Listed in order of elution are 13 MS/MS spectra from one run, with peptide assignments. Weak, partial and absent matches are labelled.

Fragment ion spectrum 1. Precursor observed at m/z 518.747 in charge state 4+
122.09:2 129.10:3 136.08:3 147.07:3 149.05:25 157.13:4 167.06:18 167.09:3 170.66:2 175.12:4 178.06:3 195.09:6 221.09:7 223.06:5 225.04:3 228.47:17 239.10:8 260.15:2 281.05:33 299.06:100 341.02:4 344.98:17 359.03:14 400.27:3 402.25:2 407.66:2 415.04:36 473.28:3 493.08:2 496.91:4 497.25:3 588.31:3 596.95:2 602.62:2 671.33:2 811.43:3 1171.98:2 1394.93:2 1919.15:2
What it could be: unknown

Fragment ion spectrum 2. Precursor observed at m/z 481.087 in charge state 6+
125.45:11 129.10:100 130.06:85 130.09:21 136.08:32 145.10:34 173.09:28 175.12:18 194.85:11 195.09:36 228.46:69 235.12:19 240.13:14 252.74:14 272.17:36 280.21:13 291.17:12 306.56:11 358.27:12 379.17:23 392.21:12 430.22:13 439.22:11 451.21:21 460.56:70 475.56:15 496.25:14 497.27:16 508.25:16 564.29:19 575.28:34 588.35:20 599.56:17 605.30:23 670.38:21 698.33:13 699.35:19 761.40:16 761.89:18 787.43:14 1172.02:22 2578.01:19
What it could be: no reliable match

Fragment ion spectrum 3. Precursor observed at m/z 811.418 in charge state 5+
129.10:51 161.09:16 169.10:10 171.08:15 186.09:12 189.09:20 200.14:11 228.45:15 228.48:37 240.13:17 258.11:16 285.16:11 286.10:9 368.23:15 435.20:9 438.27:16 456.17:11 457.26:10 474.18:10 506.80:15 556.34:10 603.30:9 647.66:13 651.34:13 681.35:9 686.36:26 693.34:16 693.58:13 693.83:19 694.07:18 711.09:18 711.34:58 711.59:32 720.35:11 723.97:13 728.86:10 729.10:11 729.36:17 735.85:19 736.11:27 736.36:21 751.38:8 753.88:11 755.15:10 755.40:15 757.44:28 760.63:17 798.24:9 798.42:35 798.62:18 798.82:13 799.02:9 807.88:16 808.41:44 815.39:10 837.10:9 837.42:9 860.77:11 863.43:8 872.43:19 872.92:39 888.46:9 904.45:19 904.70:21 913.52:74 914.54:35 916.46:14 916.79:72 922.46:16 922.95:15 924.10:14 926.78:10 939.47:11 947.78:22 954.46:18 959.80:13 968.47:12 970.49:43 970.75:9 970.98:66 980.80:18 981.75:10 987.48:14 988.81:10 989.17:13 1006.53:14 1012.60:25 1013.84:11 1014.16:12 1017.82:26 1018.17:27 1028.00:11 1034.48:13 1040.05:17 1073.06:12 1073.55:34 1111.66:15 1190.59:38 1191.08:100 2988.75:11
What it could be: none found

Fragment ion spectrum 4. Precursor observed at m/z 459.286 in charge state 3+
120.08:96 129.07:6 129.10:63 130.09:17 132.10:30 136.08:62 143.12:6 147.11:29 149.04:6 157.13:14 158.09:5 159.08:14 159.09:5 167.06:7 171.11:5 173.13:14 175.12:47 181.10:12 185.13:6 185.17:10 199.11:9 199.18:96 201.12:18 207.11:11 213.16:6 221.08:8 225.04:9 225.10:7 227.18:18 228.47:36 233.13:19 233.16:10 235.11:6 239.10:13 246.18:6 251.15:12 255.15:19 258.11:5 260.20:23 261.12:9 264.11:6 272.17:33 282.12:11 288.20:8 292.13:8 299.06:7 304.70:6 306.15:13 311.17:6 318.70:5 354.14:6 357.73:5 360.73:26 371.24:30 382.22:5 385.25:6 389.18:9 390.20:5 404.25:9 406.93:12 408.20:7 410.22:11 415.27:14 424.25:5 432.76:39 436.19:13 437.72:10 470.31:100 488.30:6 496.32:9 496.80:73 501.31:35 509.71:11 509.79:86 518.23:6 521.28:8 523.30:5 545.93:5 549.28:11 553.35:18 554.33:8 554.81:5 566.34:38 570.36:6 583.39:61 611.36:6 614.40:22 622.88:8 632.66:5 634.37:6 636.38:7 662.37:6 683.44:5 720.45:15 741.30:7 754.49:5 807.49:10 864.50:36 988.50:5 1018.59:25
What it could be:
1. KKTEPKPPVPVR (tentative)
Explained peaks: 175.12 [y1+] | 371.24 [y3+] | 470.31 [y4+] | 129.10 [b2++] | 158.09 [y1-NH3+] | 171.11 [b3-NH3++]

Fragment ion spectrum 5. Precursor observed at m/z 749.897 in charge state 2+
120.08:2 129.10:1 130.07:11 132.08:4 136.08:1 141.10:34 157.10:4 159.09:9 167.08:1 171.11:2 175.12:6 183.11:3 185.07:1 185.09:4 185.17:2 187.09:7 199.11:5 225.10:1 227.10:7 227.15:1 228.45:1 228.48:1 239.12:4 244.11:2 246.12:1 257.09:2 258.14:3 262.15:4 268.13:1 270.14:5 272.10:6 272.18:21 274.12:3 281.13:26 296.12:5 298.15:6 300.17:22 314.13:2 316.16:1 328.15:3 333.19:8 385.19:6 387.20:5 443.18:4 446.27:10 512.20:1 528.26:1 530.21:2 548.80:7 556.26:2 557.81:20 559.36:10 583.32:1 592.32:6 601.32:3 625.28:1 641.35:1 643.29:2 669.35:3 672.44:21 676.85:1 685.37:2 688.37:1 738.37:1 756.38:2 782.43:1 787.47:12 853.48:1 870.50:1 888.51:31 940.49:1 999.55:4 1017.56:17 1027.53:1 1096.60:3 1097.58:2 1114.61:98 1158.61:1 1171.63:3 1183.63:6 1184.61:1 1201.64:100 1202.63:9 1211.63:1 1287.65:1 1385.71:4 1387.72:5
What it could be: unidentified

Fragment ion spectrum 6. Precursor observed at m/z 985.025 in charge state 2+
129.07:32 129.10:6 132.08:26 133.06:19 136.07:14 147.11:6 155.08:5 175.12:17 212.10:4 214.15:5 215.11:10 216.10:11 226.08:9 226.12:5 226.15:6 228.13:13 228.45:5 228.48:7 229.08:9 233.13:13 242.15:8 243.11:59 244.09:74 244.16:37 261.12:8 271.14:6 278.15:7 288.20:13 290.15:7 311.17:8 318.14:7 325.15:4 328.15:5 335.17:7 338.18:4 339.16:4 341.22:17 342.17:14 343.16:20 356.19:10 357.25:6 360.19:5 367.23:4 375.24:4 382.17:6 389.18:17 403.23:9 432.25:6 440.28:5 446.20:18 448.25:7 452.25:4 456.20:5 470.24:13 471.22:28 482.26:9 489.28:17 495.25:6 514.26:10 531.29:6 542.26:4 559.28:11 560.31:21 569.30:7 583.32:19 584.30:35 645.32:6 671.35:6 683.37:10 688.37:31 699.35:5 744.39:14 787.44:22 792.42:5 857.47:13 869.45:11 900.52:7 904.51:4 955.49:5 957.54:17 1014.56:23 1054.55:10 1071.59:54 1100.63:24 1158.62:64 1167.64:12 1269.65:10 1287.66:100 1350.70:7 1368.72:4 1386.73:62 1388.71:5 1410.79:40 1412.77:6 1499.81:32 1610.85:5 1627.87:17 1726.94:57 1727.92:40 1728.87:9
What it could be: unassigned

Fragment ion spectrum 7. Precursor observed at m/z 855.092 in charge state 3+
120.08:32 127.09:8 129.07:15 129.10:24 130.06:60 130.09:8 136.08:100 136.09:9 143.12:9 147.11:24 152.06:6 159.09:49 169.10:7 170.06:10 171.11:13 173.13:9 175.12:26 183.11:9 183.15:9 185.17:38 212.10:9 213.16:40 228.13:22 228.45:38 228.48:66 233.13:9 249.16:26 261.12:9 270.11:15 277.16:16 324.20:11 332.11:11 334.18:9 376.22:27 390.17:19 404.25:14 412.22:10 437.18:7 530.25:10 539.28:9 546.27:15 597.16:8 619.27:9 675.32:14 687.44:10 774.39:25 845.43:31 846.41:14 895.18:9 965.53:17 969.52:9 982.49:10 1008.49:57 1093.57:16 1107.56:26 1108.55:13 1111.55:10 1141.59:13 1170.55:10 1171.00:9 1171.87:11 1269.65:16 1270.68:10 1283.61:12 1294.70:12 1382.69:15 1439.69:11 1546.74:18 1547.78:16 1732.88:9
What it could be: no reliable match

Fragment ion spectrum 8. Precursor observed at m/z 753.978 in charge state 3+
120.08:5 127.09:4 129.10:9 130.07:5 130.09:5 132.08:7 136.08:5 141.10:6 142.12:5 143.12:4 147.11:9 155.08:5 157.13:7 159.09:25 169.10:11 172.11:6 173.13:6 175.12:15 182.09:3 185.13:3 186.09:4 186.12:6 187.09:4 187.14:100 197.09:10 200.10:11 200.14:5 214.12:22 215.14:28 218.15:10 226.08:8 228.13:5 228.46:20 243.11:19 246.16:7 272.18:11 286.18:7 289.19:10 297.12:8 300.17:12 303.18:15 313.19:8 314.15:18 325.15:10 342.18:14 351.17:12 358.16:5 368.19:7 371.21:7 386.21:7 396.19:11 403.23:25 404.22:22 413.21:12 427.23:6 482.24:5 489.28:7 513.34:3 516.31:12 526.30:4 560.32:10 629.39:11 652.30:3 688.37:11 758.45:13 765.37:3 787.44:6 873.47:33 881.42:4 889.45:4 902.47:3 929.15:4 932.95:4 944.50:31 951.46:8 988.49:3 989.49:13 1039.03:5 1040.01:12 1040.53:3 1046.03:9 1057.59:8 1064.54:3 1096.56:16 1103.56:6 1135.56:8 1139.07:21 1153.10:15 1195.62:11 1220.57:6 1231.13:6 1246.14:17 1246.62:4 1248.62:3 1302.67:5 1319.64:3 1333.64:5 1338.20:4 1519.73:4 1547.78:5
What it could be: none found

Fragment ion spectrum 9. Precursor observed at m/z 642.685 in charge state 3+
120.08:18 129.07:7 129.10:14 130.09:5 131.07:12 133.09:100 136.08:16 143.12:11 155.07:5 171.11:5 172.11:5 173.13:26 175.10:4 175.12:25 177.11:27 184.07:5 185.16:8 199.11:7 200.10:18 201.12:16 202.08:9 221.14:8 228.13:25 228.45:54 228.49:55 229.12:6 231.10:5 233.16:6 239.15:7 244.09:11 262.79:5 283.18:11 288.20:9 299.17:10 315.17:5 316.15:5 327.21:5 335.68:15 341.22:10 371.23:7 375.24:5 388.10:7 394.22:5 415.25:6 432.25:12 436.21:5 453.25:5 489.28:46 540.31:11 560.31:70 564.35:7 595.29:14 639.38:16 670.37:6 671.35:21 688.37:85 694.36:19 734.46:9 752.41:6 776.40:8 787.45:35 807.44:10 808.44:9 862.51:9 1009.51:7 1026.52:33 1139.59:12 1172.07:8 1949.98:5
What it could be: no confident match

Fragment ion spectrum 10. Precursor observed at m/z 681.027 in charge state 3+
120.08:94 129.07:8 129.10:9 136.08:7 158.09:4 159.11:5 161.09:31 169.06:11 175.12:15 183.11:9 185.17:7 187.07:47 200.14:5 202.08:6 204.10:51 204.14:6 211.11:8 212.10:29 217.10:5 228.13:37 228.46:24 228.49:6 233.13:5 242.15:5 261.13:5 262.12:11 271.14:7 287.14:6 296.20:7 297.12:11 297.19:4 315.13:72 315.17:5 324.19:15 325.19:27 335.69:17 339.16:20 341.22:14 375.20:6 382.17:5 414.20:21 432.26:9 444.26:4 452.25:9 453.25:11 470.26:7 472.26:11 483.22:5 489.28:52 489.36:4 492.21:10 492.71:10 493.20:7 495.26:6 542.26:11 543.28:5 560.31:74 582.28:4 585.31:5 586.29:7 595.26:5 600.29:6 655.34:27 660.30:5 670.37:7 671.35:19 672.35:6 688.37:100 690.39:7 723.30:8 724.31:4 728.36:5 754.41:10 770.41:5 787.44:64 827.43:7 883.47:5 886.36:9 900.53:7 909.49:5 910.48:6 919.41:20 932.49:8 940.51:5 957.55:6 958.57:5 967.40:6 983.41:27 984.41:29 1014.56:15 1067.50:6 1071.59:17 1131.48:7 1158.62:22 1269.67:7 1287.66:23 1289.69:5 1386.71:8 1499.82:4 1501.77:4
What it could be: no confident match

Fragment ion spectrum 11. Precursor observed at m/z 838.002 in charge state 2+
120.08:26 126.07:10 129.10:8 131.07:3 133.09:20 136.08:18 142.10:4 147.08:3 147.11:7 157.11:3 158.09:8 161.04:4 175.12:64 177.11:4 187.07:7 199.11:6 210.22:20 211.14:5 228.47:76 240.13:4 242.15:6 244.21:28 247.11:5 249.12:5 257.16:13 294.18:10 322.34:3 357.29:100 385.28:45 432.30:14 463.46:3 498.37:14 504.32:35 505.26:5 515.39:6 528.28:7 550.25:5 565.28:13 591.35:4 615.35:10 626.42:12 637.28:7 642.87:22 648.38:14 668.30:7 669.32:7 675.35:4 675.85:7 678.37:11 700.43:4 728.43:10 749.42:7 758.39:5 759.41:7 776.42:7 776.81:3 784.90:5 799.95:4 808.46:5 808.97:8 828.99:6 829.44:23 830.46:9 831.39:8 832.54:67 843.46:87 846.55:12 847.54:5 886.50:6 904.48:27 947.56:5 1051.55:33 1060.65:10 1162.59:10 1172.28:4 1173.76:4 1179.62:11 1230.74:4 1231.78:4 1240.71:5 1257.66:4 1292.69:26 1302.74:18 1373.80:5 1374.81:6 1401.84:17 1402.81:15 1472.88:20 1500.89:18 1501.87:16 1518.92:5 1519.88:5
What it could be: not identified

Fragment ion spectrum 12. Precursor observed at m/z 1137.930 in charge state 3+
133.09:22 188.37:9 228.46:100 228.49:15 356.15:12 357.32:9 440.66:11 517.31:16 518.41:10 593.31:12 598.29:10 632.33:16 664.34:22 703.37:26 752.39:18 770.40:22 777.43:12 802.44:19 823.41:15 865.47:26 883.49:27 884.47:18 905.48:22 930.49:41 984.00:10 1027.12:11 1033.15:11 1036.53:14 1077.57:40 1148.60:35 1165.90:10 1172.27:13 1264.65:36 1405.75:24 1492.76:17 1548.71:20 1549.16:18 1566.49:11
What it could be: no peptide assigned

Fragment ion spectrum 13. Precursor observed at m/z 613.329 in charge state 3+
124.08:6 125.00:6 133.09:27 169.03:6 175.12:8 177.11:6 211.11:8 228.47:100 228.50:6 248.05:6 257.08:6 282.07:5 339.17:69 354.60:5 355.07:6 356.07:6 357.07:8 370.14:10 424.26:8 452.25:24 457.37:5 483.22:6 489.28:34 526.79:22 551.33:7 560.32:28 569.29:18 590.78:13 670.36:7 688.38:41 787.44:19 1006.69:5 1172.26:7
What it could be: no confident match

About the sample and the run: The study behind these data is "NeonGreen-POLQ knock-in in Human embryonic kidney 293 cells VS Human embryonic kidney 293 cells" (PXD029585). Sample: Homo sapiens. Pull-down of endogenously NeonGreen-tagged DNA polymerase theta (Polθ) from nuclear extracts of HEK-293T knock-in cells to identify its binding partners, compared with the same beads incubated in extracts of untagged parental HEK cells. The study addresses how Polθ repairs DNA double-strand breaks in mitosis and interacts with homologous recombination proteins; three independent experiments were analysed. Protein digestion was performed with trypsin. Peptides were fragmented with HCD and the spectra were recorded on Orbitrap Exploris 480.